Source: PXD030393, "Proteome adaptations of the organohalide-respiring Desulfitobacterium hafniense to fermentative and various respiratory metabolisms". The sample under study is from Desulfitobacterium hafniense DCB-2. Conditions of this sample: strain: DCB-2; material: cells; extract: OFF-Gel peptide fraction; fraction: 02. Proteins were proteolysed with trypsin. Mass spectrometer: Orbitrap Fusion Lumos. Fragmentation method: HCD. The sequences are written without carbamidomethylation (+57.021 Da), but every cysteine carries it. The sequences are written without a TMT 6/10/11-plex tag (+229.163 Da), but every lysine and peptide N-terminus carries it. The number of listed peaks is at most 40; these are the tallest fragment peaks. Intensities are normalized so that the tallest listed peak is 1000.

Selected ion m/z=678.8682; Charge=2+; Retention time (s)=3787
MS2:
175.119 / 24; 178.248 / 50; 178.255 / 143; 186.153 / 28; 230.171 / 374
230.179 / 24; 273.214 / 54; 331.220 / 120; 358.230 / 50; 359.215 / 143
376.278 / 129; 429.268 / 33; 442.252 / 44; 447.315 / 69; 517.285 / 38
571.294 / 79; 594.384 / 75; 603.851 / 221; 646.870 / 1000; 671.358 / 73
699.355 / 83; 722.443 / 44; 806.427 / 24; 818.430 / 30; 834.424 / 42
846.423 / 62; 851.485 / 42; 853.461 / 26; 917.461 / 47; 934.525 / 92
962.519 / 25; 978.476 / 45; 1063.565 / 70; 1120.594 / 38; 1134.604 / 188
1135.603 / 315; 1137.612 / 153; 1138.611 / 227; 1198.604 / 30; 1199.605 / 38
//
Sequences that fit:
* EM[Oxidation]EQFAK (strong)
Molecular formula: C54[13C]8H99N11[15N]2O18S; Theoretical neutral mass: 1355.7161 Da; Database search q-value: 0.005; From protein: Phosphoglycerate kinase (pgk, B8FXW2); Measured neutral mass: 1355.722 Da; Specificity: one end was not made by the enzyme; Order not shown by the fragments: none
Ions assigned: tag ion (230.17), a1 (331.22), b1 (359.22), y1 (376.28), b2-CH4SO (442.25), y2 (447.32), b3-CH4SO (571.29), y3 (594.38), precursor-CH4SO++ (646.87), b4-CH4SO (699.36), y4 (722.44), b5-CH4SO (846.42), y5 (851.49), b6-CH4SO (917.46), y6-CH4SO (934.53)